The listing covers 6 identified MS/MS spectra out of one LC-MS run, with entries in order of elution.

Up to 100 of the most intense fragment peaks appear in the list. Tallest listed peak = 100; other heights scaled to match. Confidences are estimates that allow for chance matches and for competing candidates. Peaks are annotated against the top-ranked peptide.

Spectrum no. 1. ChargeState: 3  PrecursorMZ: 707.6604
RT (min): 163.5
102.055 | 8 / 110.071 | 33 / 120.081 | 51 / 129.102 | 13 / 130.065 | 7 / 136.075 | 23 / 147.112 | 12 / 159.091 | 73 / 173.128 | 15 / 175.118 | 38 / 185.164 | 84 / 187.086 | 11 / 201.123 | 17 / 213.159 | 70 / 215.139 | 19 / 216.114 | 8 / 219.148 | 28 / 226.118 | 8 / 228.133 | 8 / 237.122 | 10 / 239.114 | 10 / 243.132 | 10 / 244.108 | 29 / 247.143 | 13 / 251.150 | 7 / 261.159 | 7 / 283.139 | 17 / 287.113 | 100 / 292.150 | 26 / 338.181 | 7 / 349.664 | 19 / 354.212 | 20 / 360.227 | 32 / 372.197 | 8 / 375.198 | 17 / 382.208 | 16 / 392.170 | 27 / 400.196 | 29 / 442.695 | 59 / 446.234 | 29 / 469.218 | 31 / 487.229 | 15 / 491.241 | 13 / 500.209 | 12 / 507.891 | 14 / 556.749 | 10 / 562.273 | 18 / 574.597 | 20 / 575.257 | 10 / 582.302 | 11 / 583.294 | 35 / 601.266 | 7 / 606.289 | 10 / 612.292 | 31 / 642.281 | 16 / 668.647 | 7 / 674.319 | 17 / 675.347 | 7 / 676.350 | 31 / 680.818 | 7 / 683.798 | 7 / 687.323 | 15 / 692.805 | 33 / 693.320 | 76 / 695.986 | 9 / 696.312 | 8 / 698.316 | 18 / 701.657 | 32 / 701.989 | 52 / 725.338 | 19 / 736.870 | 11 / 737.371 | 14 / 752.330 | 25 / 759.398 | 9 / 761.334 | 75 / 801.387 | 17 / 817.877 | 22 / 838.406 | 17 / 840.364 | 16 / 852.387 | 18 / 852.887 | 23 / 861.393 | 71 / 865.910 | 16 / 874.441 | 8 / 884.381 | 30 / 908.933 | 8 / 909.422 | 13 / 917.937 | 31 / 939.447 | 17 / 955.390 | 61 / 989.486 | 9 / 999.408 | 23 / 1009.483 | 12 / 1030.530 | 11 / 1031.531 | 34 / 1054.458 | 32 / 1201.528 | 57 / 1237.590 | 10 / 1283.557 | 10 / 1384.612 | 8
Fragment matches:
175.118 → y1
375.198 → y3
446.234 → y4
583.294 → y5
292.150 → y5++
698.316 → y6
349.664 → y6++
884.381 → y8
442.695 → y8++
999.408 → y9
500.209 → y9++
556.749 → y10++
1283.557 → y12
642.281 → y12++
1384.612 → y13
692.805 → y13++
761.334 → y14++
817.877 → y15++
861.393 → y16++
574.597 → y16+++
917.937 → y17++
612.292 → y17+++
674.319 → y18+++
287.113 → b2
400.196 → b3
487.229 → b4
737.371 → b6
1009.483 → b9
1237.590 → b11
683.798 → y13-H2O++
752.330 → y14-H2O++
852.387 → y16-H2O++
852.887 → y16-NH3++
908.933 → y17-H2O++
469.218 → b4-H2O
582.302 → b5-H2O
372.197 → a3
701.657 → prec-H2O+++
701.989 → prec-NH3+++
173.128 → LS-CO internal
201.123 → LS internal
228.133 → NL internal
239.114 → HT internal
251.150 → LH internal
338.181 → SLH internal
102.055 → imm(E)
110.071 → imm(H)
159.091 → imm(W)
Peptide call: (+43.01)-GWLSLHTGNLDGEDHAAER
ID confidence: firm, 99%

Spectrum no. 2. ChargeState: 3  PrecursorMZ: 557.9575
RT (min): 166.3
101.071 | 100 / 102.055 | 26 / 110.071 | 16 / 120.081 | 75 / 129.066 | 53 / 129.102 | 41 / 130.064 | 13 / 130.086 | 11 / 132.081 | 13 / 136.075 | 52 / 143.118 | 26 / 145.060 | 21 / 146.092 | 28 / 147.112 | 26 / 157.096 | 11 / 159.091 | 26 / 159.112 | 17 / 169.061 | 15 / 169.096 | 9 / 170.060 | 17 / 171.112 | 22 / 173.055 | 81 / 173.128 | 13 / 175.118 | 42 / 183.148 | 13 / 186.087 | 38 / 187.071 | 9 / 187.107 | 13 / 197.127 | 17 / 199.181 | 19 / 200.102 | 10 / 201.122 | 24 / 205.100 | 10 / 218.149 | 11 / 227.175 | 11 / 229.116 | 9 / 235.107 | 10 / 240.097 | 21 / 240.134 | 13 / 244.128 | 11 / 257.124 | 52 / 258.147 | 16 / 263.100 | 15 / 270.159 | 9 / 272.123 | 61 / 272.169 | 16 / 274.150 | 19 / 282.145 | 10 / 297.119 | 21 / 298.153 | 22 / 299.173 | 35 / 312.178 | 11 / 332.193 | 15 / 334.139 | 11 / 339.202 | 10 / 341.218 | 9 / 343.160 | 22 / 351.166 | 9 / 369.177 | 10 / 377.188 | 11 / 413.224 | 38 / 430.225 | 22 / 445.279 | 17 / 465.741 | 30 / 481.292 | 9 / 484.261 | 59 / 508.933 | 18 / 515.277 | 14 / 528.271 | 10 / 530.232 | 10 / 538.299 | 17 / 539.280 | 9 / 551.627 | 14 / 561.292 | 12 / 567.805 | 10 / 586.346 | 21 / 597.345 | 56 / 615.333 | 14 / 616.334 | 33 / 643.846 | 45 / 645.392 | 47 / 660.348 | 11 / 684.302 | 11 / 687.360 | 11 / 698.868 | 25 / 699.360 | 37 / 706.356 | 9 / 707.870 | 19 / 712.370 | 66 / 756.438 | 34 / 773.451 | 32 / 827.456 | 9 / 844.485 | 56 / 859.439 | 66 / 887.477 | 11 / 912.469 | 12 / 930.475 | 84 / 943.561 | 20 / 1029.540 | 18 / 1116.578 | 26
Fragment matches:
175.118 → y1
312.178 → y2
413.224 → y3
484.261 → y4
597.345 → y5
299.173 → y5++
712.370 → y6
859.439 → y7
430.225 → y7++
930.475 → y8
465.741 → y8++
1029.540 → y9
515.277 → y9++
1116.578 → y10
615.333 → y11++
643.846 → y12++
707.870 → y13++
129.066 → b2
257.124 → b3
912.469 → y8-H2O
698.868 → y13-H2O++
699.360 → y13-NH3++
240.097 → b3-NH3
101.071 → a2
551.627 → prec-H2O+++
143.118 → GL-CO internal
159.112 → SV-CO internal
169.096 → SV-H2O internal
171.112 → GL internal
173.128 → LS-CO internal
186.087 → GQ internal
187.107 → SV internal
201.122 → LS internal
229.116 → DL internal
235.107 → FD-CO internal
240.134 → GLS-H2O internal
258.147 → GLS internal
263.100 → FD internal
334.139 → AFD internal
110.071 → imm(H)
120.081 → imm(F)
Peptide call: AGQQGLSVAFDLATHR isolated at M+1
ID confidence: good, 90%

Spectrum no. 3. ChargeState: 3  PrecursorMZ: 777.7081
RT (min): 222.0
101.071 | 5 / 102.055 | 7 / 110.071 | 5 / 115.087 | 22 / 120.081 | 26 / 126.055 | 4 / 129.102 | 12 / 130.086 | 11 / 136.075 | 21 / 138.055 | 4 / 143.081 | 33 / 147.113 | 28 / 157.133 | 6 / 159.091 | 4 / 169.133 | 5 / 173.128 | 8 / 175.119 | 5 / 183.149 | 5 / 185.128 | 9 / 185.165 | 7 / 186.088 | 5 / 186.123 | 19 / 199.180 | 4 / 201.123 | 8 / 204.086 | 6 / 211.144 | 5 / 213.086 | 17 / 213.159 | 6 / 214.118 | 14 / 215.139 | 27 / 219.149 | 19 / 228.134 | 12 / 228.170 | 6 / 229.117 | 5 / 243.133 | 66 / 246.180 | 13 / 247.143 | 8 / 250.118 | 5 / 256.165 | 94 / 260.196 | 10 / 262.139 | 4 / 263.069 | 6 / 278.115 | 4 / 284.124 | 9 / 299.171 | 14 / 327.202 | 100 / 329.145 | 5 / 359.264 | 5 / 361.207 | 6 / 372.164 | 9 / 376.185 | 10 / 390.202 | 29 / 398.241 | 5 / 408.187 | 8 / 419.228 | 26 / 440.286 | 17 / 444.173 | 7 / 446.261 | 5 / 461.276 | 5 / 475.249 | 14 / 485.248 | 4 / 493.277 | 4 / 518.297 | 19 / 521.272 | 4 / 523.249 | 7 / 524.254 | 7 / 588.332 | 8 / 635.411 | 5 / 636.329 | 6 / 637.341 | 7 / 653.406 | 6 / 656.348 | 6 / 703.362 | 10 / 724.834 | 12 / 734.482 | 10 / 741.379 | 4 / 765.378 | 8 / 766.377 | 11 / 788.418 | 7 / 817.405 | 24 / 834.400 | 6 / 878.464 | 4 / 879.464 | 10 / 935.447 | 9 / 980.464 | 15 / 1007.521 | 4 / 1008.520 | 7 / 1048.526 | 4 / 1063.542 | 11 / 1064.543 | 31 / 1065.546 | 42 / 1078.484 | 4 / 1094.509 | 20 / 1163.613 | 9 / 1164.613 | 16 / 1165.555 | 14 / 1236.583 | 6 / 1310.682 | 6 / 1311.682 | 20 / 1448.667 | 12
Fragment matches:
147.113 → y1
246.180 → y2
361.207 → y3
475.249 → y4
588.332 → y5
703.362 → y6
817.405 → y7
980.464 → y8
1094.509 → y9
1165.555 → y10
1236.583 → y11
1448.667 → y13
724.834 → y13++
143.081 → b1
256.165 → b2
327.202 → b3
440.286 → b4
129.102 → y1-H2O
130.086 → y1-NH3
115.087 → a1
228.170 → a2
284.124 → PDA internal
299.171 → AIN internal
329.145 → NVD internal
398.241 → AINV internal
444.173 → NVDD internal
136.075 → imm(Y)
Peptide call: (+43.01)-VIAINVDDPDAANYNDINDVK
ID confidence: firm, 99%

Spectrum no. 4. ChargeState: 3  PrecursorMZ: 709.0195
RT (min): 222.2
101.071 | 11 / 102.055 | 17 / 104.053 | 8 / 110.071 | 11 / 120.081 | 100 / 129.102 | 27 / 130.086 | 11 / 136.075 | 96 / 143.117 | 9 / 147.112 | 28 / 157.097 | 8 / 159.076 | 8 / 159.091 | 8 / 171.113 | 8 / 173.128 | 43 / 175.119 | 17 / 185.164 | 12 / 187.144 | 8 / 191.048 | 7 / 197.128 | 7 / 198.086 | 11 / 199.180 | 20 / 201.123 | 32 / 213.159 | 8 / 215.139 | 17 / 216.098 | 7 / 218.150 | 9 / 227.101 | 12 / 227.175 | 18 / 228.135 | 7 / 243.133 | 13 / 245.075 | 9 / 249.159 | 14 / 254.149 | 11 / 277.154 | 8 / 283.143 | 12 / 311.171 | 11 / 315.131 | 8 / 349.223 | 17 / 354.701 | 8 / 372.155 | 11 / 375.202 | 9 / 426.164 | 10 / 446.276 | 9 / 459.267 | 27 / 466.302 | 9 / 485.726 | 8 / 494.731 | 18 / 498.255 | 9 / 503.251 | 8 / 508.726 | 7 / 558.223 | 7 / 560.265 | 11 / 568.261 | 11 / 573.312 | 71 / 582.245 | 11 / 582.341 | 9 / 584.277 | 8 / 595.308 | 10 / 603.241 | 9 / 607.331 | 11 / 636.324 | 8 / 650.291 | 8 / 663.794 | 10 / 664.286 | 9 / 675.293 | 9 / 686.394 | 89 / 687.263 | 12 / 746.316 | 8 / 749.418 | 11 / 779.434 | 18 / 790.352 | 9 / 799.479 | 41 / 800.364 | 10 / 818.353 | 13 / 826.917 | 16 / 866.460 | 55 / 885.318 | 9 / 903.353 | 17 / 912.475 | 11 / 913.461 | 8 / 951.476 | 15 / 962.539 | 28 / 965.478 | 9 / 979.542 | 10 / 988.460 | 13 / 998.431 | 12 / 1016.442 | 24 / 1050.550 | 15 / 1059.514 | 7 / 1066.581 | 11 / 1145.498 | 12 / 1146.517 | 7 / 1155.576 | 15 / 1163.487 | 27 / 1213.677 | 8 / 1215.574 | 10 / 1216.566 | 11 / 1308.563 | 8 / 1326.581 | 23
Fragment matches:
175.119 → y1
459.267 → y4
573.312 → y5
686.394 → y6
799.479 → y7
962.539 → y8
903.353 → b8
1016.442 → b9
508.726 → b9++
1326.581 → b11
663.794 → b11++
998.431 → b9-H2O
1145.498 → b10-H2O
1308.563 → b11-H2O
102.055 → a1
159.076 → a2
216.098 → a3
228.135 → GGL internal
120.081 → imm(F)
136.075 → imm(Y)
Peptide call: EGGLC(+57.02)RDDIFYILNGNIR
ID confidence: good, 90%

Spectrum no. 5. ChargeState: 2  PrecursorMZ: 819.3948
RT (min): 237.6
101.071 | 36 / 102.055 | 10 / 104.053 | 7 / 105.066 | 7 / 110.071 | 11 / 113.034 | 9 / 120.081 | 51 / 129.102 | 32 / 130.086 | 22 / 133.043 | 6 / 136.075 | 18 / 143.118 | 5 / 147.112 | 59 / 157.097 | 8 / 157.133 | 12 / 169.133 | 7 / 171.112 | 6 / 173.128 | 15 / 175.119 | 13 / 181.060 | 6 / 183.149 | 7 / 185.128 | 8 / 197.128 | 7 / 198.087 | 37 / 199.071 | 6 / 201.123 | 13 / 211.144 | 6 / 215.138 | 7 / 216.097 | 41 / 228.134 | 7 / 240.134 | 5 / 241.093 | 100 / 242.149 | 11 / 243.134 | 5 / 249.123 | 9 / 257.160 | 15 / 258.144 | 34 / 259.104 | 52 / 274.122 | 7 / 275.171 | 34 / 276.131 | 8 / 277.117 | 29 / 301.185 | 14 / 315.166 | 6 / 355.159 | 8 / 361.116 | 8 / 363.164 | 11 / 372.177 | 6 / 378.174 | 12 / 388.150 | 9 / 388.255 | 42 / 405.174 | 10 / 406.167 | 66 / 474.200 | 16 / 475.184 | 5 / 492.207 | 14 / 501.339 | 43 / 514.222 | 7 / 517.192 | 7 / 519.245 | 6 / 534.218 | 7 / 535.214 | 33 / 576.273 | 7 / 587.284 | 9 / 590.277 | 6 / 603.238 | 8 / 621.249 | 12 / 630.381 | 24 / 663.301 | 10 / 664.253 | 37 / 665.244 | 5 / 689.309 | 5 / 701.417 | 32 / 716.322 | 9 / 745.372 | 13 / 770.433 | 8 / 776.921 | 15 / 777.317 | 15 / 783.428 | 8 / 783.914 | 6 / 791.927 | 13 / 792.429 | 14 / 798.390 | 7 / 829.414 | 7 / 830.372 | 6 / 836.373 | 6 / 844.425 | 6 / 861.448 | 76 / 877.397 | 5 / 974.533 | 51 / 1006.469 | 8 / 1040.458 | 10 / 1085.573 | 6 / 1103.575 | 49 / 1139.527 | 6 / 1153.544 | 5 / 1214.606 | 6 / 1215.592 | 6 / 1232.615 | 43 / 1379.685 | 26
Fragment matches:
147.112 → y1
275.171 → y2
388.255 → y3
501.339 → y4
630.381 → y5
701.417 → y6
861.448 → y7
974.533 → y8
1103.575 → y9
1232.615 → y10
1379.685 → y11
259.104 → b2
406.167 → b3
535.214 → b4
664.253 → b5
129.102 → y1-H2O
130.086 → y1-NH3
257.160 → y2-H2O
258.144 → y2-NH3
844.425 → y7-NH3
1085.573 → y9-H2O
1214.606 → y10-H2O
1215.592 → y10-NH3
745.372 → y12-H2O++
241.093 → b2-H2O
378.174 → a3
215.138 → EL-CO internal
242.149 → LQ internal
243.134 → EL internal
249.123 → FE-CO internal
274.122 → LC(+57.02) internal
277.117 → FE internal
361.116 → C(+57.02)AE internal
372.177 → EEL internal
405.174 → QFE internal
474.200 → ELC(+57.02)A internal
519.245 → FEEL internal
534.218 → QFEE internal
101.071 → imm(Q)
102.055 → imm(E)
120.081 → imm(F)
133.043 → imm(C(cam))
Peptide call: (+43.01)-SQFEELC(+57.02)AELLQK
ID confidence: firm, 99%

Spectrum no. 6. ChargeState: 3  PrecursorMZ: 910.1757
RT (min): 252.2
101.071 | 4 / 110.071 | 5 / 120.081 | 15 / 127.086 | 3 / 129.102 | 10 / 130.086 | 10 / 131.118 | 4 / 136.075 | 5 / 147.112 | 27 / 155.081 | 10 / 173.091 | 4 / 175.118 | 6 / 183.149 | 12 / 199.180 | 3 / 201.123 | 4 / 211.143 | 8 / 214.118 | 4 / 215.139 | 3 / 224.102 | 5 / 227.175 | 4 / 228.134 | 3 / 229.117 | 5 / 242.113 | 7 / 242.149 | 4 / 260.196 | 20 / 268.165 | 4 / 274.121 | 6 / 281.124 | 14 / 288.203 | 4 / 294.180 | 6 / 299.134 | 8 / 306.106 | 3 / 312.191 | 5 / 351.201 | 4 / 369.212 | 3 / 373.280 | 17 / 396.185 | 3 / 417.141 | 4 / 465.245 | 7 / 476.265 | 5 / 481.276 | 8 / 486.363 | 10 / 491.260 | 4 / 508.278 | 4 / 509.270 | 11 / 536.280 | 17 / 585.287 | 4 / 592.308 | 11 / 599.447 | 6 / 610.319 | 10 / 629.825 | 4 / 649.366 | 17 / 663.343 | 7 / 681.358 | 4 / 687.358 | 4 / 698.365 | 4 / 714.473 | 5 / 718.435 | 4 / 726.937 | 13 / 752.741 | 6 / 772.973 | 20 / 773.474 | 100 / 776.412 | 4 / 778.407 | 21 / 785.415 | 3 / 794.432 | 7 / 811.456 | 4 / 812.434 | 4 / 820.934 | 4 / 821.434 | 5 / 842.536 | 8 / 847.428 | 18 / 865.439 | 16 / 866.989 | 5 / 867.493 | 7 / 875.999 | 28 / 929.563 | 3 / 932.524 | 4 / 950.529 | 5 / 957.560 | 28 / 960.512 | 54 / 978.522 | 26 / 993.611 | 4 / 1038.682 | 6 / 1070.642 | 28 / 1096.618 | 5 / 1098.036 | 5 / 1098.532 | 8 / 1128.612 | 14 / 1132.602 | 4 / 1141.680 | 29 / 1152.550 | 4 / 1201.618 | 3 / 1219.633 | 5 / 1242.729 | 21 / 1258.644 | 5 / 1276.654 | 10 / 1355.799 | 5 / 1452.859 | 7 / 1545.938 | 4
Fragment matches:
147.112 → y1
260.196 → y2
373.280 → y3
486.363 → y4
599.447 → y5
714.473 → y6
842.536 → y7
957.560 → y8
1070.642 → y9
1141.680 → y10
1242.729 → y11
1355.799 → y12
1452.859 → y13
726.937 → y13++
875.999 → y17++
229.117 → b2
465.245 → b4
536.280 → b5
649.366 → b6
778.407 → b7
865.439 → b8
978.522 → b9
1132.602 → b11
1219.633 → b12
610.319 → b12++
1276.654 → b13
687.358 → b14++
129.102 → y1-H2O
130.086 → y1-NH3
866.989 → y17-H2O++
867.493 → y17-NH3++
847.428 → b8-H2O
960.512 → b9-H2O
1201.618 → b12-H2O
1258.644 → b13-H2O
629.825 → b13-H2O++
785.415 → b16-H2O++
820.934 → b17-H2O++
821.434 → b17-NH3++
201.123 → a2
950.529 → a9
127.086 → PG-CO internal
155.081 → PG internal
173.091 → TA internal
183.149 → LP-CO internal
199.180 → LL-CO internal
211.143 → LP internal
215.139 → LT internal
224.102 → PGS-H2O internal
227.175 → LL internal
242.113 → PGS internal
268.165 → LPG internal
294.180 → PLT-H2O internal
299.134 → PGSG internal
312.191 → PLT internal
369.212 → GPLT internal
396.185 → PGSGP internal
509.270 → PGSGPL internal
101.071 → imm(Q)
110.071 → imm(H)
Peptide call: N(+0.98)LVHAIESLPGSGPLTALDQDLLLLK
ID confidence: firm, 99%

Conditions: Source organism: Homo sapiens. Conditions of this sample: material: cell line; strain: 59M. Protease for the digest: trypsin. Fragmentation mode: HCD.